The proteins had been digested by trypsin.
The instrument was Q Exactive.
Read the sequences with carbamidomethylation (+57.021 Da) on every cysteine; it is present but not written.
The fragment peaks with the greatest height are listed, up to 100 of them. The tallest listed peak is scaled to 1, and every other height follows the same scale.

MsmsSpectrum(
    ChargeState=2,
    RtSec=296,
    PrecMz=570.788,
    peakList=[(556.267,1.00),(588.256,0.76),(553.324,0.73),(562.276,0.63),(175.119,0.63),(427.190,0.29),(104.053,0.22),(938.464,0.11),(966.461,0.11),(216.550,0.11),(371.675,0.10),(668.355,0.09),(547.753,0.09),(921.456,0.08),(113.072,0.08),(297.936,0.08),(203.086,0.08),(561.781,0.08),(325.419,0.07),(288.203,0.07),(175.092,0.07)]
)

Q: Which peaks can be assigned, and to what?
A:
mz,ion
175.119,y(1)
288.203,y(2)
553.324,y(4)
668.355,y(5)
203.086,b(2)
588.256,b(5)
427.190,b(7) 2+
966.461,b(8)
921.456,y(7)-NH3
175.092,a(2)
938.464,a(8)
561.781,precursor-H2O 2+
562.276,precursor-NH3 2+
104.053,Imm-M

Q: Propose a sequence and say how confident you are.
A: MANRDHQIR
Certainty: 99%

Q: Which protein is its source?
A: Ribonuclease J (rnj, Q0RDU7), residues 321 to 329.

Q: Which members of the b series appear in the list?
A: b2, b5, b7 and b8.